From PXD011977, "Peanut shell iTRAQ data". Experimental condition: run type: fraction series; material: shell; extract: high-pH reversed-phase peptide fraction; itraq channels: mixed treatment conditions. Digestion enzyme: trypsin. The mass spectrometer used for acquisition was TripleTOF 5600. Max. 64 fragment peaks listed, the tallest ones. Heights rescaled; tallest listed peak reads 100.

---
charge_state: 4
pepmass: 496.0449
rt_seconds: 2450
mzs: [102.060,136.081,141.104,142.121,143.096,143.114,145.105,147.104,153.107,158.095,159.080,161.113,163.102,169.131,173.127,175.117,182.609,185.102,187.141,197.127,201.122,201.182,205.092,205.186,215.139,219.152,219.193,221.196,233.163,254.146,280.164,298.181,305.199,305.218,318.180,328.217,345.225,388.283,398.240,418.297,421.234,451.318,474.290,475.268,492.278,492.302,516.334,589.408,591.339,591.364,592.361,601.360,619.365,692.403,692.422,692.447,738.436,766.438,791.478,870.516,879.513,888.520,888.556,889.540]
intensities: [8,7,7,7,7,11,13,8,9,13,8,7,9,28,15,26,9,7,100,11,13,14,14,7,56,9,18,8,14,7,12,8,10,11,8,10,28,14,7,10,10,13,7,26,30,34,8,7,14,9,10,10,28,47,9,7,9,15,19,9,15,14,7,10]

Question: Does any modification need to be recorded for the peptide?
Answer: Yes, the peptide bears an iTRAQ 8-plex tag on K7.

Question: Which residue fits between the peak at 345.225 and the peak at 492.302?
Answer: The two peaks differ by 147.077; this matches phenylalanine (F), residue mass 147.068.

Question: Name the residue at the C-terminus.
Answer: Arginine, symbol R.

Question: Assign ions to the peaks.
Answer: 187.14 = a2 | 215.14 = b2 | 692.40 = y6 | 492.30 = y4 | 619.37 = int(GEK[iTRAQ8plex]) | 345.23 = y3 | 475.27 = y4-NH3 | 175.12 = y1 | 791.48 = y7 | 766.44 = int(FGEK[iTRAQ8plex]) | 173.13 = int(VT-CO) | 888.52 = y8 | 158.10 = y1-NH3 | 201.12 = int(VT) | 197.13 = b2-H2O | 328.22 = b3 | 601.36 = int(GEK[iTRAQ8plex]-H2O) | 591.36 = y5 | 870.52 = y8-H2O | 318.18 = int(LFG)

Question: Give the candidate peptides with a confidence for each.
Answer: TLLFGEK[iTRAQ8plex]PVTVFGIR
Probability correct: 0.99

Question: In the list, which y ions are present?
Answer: y1, y3, y4, y5, y6, y7 and y8.

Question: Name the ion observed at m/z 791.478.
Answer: The peak at m/z 791.478 belongs to y7, i.e. the last 7 residues (VTVFGIR), charge 1+.